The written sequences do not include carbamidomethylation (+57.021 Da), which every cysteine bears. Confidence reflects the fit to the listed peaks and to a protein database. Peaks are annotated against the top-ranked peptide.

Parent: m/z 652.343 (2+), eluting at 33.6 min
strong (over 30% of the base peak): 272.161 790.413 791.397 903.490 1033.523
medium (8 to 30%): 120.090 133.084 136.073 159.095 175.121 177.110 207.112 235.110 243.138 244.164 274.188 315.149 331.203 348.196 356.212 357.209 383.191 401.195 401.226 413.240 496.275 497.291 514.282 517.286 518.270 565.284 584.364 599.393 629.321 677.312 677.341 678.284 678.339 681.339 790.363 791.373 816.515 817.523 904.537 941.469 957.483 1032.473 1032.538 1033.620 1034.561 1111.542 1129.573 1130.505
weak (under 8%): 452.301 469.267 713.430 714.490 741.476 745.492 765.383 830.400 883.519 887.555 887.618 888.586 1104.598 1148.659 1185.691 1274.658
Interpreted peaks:
y(7): 903.490
y(6): 790.413
b(3): 272.161
b(4): 401.195
y(5): 677.312
b(5): 514.282
y(4): 517.286
y(8): 1032.538
y(3): 331.203
y(1): 175.121
immonium W: 159.095
b(4)-18: 383.191
b(10): 1129.573
internal GIEI: 413.240
a(3): 244.164
y(2): 274.188
b(5)-18: 496.275
b(10)-18: 1111.542
Suggested sequence: TGIEILCWGVR [0.99]
Elemental formula: C58H94N16O16S
Monoisotopic mass: 1302.6754 Da
Explained intensity: 40%
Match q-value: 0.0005
Precursor neutral mass: 1302.671 Da
Order not shown by the fragments: T1-I3

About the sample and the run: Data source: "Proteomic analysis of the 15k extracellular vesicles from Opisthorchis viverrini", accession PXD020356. The sample was sourced from Opisthorchis viverrini. The sample: material: extracellular vesicles pelleting at 15,000 g (microvesicles); extract: EV cargo (luminal) proteins. enzyme=trypsin. The instrument was TripleTOF 6600.